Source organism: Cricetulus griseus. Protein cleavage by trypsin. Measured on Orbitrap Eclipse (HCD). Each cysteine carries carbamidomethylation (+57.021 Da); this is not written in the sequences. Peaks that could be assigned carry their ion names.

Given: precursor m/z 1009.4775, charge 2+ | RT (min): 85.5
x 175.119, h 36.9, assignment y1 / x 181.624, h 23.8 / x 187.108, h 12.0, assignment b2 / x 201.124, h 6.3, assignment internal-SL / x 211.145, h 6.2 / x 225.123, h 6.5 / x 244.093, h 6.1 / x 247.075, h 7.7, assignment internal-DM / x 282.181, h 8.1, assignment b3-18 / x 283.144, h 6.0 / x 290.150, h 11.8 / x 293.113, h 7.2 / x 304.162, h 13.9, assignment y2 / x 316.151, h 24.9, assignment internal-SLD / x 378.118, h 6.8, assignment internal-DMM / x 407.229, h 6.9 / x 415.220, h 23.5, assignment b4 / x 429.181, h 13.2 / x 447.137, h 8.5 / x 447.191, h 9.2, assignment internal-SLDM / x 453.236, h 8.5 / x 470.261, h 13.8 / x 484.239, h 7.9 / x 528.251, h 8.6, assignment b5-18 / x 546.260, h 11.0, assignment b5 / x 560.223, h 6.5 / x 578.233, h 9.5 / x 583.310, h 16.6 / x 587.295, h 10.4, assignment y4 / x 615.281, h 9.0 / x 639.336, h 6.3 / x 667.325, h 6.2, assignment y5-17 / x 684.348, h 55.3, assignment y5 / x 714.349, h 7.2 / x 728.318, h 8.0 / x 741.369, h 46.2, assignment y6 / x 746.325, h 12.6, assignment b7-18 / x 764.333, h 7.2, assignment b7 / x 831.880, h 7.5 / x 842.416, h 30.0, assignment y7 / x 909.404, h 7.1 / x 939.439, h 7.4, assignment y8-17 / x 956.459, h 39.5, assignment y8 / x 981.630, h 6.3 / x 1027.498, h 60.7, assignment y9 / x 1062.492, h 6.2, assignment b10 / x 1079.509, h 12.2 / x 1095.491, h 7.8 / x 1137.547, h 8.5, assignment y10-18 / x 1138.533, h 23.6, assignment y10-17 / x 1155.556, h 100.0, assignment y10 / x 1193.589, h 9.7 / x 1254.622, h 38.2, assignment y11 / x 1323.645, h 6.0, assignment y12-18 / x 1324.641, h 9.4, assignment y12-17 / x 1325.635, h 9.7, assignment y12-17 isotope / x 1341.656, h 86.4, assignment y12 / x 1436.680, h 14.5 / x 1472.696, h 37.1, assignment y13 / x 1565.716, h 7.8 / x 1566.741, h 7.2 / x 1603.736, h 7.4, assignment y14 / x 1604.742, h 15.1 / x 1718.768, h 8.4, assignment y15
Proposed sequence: VSLDMMSVQANTGPPWER
Assignment confidence: very strong
Lower-ranked matches: -
Modifications: none; Molecular formula: C86H136N24O28S2; Calculated monoisotopic mass: 2016.9397 Da; Error: +0.4 ppm; Matched intensity: 73%; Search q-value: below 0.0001; Precursor neutral mass: 2016.940 Da; Order taken from the database: V1-S2, P15-W16